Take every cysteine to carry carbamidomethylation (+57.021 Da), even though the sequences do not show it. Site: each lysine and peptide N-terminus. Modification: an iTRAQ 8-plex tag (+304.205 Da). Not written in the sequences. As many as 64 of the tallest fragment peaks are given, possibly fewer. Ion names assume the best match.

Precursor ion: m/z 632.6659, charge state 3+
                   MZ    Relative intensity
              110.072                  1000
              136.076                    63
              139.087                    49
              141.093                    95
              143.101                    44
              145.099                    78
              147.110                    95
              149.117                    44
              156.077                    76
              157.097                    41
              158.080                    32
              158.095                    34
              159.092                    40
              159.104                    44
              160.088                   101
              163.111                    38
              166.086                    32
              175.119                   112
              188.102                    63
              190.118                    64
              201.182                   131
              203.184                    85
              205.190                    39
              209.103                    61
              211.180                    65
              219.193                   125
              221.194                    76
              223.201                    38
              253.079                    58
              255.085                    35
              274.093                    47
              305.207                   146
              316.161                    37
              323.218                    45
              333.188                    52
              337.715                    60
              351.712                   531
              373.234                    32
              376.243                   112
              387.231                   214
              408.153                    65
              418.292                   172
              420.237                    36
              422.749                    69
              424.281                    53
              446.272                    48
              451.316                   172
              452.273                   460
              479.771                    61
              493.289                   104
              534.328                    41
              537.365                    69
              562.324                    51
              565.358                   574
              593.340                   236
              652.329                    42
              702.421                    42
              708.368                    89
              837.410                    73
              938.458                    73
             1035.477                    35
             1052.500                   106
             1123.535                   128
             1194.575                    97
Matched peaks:
ion	m/z
immonium H	110.07
b2+	565.36
b3++	351.71
b1+	452.27
y5+	593.34
b4++	387.23
y10+	1123.54
y1+	175.12
y9+	1052.50
y11+	1194.58
y6+	708.37
y7+	837.41
y8+	938.46
a2+	537.37
b5++	422.75
b6++	479.77
internal HA	209.10
a1+	424.28
y3+	333.19
y4+	446.27
b9++	652.33
b3+	702.42
y3-NH3+	316.16
y9-NH3+	1035.48
y1-NH3+	158.10
Rank 1: FIHAANTEDFLTGR [0.99]
Precursor error: -4.5 ppm | Explained intensity: 61% | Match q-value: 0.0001 | Observed mass: 1894.976 Da | Termini: one end was not made by the enzyme

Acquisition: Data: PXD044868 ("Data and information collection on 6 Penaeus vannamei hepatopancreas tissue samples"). The sample is from Penaeus vannamei. Sample conditions: material: hepatopancreas; treatment: white spot syndrome virus infection; time: 12 h post infection. The enzyme used for digestion was trypsin. Instrument used: Q Exactive HF.